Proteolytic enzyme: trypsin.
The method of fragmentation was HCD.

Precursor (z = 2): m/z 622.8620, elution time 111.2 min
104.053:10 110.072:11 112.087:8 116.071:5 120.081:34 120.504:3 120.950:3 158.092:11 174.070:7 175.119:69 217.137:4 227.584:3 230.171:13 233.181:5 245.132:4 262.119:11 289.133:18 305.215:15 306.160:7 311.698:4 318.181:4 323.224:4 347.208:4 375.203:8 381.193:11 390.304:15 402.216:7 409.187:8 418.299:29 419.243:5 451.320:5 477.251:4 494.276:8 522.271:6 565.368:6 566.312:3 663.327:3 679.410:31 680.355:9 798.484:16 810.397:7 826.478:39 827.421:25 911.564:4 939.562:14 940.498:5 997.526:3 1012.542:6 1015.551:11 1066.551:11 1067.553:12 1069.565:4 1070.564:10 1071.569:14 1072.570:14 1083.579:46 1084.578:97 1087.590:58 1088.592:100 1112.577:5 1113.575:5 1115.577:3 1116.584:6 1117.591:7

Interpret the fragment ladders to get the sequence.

The precursor at m/z 622.8620, charge 2+, has a neutral mass of 1243.709 Da.

The y ions, taken from the C-terminus, build up from water plus a proton (19.018):
y1 175.119: +156.101 = R
y2 306.160: +131.041 = M
y3 419.243: +113.083 = L/I
y4 566.312: +147.069 = F
y? 680.355: +114.043 = a mass that would fit N, or G + G
y? 827.421: +147.066 = F
Spacing between the final y ion and MH+: 417.30 = L/I with the terminal +304.21

b series, read from the N-terminus, starting from a proton (1.007):
b1 418.299: +417.292 = L/I with the terminal +304.21
b2 565.368: +147.069 = F
b? 679.410: +114.042 = a mass that would fit N, or G + G
b? 826.478: +147.068 = F
b? 939.562: +113.084 = L/I
Remaining mass between the last b ion and MH+ - H2O: 287.14 = a gap (could be M + R, or T + W, in either order)

That gives [TMTpro]-LF{114.042}FLMR; these steps do not settle the rest. Mass does not tell L from I, so L stands for either.

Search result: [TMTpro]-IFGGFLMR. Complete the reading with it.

The gap of 114.042 is GG, calculated 114.043.
The peptide's calculated mass is 1243.707 Da.

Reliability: 99%
Ion assignments:
* 175.119 = y_1
* 306.160 = y_2
* 419.243 = y_3
* 566.312 = y_4
* 680.355 = y_6
* 827.421 = y_7
* 418.299 = b_1
* 565.368 = b_2
* 679.410 = b_4
* 826.478 = b_5
* 939.562 = b_6
* 158.092 = y_1-NH3
* 289.133 = y_2-NH3
* 402.216 = y_3-NH3
* 663.327 = y_6-NH3
* 810.397 = y_7-NH3
* 390.304 = a_1
* 798.484 = a_5
* 911.564 = a_6
* 262.119 = internal FGG
* 318.181 = internal GFL
* 375.203 = internal GGFL
* 409.187 = internal FGGF
* 104.053 = imm M
* 112.087 = imm R-NH3
* 120.081 = imm F
* 305.215 = intact tag